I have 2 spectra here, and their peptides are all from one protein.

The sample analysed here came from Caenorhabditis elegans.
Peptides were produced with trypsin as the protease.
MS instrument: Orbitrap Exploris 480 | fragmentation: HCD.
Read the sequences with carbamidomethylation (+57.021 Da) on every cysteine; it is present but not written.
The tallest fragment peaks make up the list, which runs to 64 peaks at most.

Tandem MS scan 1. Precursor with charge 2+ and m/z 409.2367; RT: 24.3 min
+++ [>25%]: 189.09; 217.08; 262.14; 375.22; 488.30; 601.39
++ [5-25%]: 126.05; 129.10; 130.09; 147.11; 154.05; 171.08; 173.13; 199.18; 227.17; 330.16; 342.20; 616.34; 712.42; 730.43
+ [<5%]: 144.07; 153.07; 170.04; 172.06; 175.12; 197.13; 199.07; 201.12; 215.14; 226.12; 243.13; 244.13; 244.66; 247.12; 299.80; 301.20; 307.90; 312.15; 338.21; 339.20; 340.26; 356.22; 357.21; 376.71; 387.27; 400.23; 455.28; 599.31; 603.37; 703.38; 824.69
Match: SEIILDK
Estimated probability: 99%
Alternative assignments: none found
What each peak is:
- 189.09: a2
- 217.08: b2
- 601.39: y5
- 375.22: y3
- 262.14: y2
- 488.30: y4
- 147.11: y1
- 227.17: int(II)
- 199.18: int(II-CO)
- 330.16: b3
- 129.10: y1-H2O
- 712.42: y6-H2O
- 130.09: y1-NH3
- 730.43: y6
- 342.20: int(ILD)
- 244.13: y2-H2O
- 199.07: b2-H2O
- 340.26: int(IIL)
- 455.28: int(IILD)
- 357.21: y3-H2O
- 243.13: int(EI)
- 301.20: y5++
- 215.14: int(EI-CO)
- 244.66: y4++
- 338.21: int(EII-H2O)
- 356.22: int(EII)
- 400.23: prec-H2O++
- 312.15: b3-H2O

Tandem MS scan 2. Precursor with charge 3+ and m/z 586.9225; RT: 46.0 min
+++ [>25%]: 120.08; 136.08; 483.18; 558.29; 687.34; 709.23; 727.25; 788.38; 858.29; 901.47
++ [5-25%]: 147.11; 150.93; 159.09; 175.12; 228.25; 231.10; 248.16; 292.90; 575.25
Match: EDHTEDMLTEYFTK
Estimated probability: 99%
Alternative assignments: none found
What each peak is:
- 788.38: y6
- 727.25: b6
- 858.29: b7
- 558.29: y4
- 687.34: y5
- 709.23: b6-H2O
- 120.08: imm. F
- 136.08: imm. Y
- 901.47: y7
- 483.18: b4
- 147.11: y1
- 231.10: int(TE)
- 248.16: y2

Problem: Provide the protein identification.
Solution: Heterogeneous nuclear ribonucleoprotein A1 (hrpa-1, Q22037).

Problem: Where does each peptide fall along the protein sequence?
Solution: EDHTEDMLTEYFTK (123-136), SEIILDK (143-149).

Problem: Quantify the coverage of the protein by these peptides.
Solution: That is 21 of 346 residues, so 6%.